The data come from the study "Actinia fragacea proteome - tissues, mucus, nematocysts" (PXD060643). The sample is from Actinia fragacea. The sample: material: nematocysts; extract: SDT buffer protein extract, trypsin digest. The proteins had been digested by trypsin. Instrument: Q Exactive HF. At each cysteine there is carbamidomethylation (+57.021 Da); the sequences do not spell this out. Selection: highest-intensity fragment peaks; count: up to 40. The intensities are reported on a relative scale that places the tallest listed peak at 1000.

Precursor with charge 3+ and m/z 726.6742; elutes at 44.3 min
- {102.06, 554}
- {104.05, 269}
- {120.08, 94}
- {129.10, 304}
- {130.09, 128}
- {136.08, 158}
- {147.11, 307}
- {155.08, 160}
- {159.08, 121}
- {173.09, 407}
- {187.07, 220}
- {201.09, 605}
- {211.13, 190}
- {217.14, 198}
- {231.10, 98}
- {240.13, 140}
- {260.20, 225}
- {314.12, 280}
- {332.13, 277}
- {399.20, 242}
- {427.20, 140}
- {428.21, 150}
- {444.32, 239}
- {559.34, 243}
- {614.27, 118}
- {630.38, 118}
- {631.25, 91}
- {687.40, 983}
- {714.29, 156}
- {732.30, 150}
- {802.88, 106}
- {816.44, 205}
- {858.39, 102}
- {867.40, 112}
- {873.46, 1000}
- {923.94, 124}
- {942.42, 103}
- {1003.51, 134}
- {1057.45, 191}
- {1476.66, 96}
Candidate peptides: {"EAMIEKEEDTEGEGADALIK": 0.99}
PTMs: none | Molecular formula: C90H148N22O38S | Theoretical neutral mass: 2177.0046 Da | Bond coverage: 13 of 19 | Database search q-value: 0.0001 | Protein match: Spectrin alpha chain, non-erythrocytic 1-like (LOC116308157, A0A6P8J9G7) | Residues: 1412-1431 | Measured neutral mass: 2177.001 Da
Labelled peaks:
y1+	147.11
y2+	260.20
y4+	444.32
y5+	559.34
y6+	630.38
y7+	687.40
y8+	816.44
y9+	873.46
y14+	1476.66
y15++	802.88
y16++	867.40
y17++	923.94
b2+	201.09
b3+	332.13
y1-H2O+	129.10
y1-NH3+	130.09
y16-H2O++	858.39
b3-H2O+	314.12
b4-H2O+	427.20
b8-H2O+	942.42
b9-H2O+	1057.45
a1+	102.06
a2+	173.09
internal-EG-CO	159.08
internal-EG	187.07
internal-TE	231.10
imm. M	104.05